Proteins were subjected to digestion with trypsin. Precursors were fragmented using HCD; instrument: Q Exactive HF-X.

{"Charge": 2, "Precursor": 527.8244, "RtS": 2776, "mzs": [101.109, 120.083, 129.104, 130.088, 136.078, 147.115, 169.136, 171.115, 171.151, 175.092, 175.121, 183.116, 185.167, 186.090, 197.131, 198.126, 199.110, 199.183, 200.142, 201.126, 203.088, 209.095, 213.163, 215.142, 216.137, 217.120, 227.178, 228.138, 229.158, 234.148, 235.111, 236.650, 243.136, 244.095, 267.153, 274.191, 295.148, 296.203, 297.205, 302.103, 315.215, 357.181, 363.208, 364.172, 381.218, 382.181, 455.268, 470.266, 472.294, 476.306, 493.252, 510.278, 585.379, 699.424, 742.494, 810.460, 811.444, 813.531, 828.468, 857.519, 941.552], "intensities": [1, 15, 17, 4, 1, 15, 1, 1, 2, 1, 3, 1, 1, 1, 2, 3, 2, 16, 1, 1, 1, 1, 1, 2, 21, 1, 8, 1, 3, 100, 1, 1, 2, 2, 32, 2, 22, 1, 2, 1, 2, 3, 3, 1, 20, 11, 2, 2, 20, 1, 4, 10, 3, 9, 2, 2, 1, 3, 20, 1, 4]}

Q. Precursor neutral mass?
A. 1053.634 Da, where the mass equals 2 times (m/z − 1.00728).

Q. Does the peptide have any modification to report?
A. None to report.

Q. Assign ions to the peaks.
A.
| m/z | ion |
|---|---|
| 175.12 | y1 +R |
| 472.29 | y4 +PLS |
| 236.65 | y4^2 |
| 585.38 | y5 +I |
| 699.42 | y6 +N |
| 828.47 | y7 +E |
| 941.55 | y8 +L |
| 227.18 | b2 +IL |
| 470.27 | b4 +EN |
| 455.27 | y4-17 |
| 228.14 | y4-17^2 |
| 810.46 | y7-18 |
| 811.44 | y7-17 |
| 199.18 | a2 |
| 357.18 | int. LEN |

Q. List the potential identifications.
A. ILENIPLSR - high, 99%

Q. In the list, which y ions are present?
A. y1, y4, y5, y6, y7 and y8.

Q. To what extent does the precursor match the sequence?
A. Theoretical m/z = 527.8164, thus error = +15.2 ppm.

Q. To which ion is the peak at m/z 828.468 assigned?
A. Identity of m/z 828.468: y7 - the last 7 residues (ENIPLSR), charge 1+.

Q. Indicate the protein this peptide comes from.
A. 3-oxoacyl-[acyl-carrier protein] reductase (C122C_0885, A0ABM9V3Q7, Leuconostoc gasicomitatum), residues 203 to 211 (shared; other genes: 2).